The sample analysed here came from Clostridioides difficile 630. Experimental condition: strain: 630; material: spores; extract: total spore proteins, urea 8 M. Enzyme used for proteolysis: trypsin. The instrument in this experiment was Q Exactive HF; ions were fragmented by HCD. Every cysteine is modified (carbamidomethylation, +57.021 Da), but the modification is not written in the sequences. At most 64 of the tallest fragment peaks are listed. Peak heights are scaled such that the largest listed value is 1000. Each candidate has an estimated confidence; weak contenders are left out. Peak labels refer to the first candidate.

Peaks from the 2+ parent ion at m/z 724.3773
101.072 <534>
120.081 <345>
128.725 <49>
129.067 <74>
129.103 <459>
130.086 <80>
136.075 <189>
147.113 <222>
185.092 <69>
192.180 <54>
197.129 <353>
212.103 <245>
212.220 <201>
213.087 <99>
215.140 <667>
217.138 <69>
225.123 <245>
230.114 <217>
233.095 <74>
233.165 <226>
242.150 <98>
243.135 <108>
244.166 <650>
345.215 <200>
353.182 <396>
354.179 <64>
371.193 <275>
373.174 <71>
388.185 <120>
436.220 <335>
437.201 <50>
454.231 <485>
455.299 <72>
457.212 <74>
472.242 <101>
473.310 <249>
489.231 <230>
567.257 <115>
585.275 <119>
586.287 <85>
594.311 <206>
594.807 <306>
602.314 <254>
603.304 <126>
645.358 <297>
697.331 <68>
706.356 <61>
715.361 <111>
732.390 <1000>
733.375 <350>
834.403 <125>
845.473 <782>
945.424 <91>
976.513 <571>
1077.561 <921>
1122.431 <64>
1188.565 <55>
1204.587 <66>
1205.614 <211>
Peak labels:
y1 +K 147.113
y2 +P 244.166
y3 +T 345.215
y4 +K 473.310
y6 +GD 645.358
y7 +S 732.390
y8 +I 845.473
y9 +M 976.513
y10 +T 1077.561
y11 +Q 1205.614
b2 +EL 243.135
b3 +Q 371.193
b4 +T 472.242
b11 1204.587
y1-H2O 129.103
y1-NH3 130.086
y4-H2O 455.299
y11-H2O^2+ 594.311
y11-NH3^2+ 594.807
b2-H2O 225.123
b3-H2O 353.182
b4-H2O 454.231
b5-H2O 585.275
a2 215.140
int(QT-H2O) 212.103
int(QT) 230.114
int(TM) 233.095
int(LQ) 242.150
int(ISGD) 373.174
int(SGDK) 388.185
Imm-Q 101.072
Likeliest peptide: ELQTMISGDKTPK 99%
Elemental formula: C61H106N16O22S
Monoisotopic mass: 1446.7388 Da
Precursor mass error: +0.8 ppm
Intensity explained: 72%
Bond coverage: 10 of 12
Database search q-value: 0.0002
Protein match: ABC-type transport system, sugar-family extracellular solute-binding protein (CD630_25500, Q182N7)
Species: Clostridioides difficile
Precursor neutral mass: 1446.740 Da
Stretches of unproven order: E1-L2, G8-D9